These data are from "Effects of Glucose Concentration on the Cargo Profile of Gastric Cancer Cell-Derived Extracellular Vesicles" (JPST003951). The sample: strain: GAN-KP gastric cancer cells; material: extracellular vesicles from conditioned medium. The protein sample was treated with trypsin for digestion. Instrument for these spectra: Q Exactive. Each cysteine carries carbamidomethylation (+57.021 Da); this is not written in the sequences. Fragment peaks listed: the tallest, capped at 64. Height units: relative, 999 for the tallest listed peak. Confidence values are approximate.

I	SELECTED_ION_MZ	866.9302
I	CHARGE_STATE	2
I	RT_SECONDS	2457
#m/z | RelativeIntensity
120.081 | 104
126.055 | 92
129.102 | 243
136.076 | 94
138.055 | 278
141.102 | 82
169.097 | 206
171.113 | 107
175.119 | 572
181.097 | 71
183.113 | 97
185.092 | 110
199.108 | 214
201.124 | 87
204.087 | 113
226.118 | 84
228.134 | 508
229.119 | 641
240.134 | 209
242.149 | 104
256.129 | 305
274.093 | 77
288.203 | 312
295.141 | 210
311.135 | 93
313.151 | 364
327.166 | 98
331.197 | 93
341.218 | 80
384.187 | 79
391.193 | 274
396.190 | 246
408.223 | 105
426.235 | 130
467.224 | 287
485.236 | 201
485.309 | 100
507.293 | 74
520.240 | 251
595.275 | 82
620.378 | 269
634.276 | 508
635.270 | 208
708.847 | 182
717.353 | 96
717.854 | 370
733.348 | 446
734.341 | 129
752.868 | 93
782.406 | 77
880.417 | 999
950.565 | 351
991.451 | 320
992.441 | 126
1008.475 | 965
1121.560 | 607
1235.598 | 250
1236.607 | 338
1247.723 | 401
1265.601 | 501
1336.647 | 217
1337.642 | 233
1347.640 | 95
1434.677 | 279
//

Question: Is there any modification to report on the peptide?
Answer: None.

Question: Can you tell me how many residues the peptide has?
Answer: The peptide has 15 residues.

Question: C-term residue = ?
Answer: Arginine, i.e. R.

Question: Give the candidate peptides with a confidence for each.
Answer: LDAPTNLQFVNETDR (99%)

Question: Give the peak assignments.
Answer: 175.12 [y1+ +R] | 391.19 [y3+ +TD] | 520.24 [y4+ +E] | 634.28 [y5+ +N] | 733.35 [y6+ +V] | 880.42 [y7+ +F] | 1008.48 [y8+ +Q] | 1121.56 [y9+ +L] | 1235.60 [y10+ +N] | 1336.65 [y11+ +T] | 717.35 [y12++ +P] | 752.87 [y13++ +A] | 229.12 [b2+ +LD] | 991.45 [y8-NH3+] | 708.85 [y12-NH3++] | 595.28 [b6-NH3+] | 201.12 [a2+] | 141.10 [int AP-CO] | 169.10 [int AP] | 171.11 [int PT-CO] | 181.10 [int PT-H2O] | 199.11 [int PT] | 228.13 [int NL] | 242.15 [int LQ] | 295.14 [int PTN-H2O] | 313.15 [int PTN] | 384.19 [int APTN] | 426.24 [int PTNL] | 120.08 [F immonium] | 1236.61 [y10+ isotope] | 1337.64 [y11+ isotope]

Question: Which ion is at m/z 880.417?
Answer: Peak at m/z 880.417, assigned y7+: the last 7 residues (FVNETDR), charge 1+.

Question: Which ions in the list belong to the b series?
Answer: b2.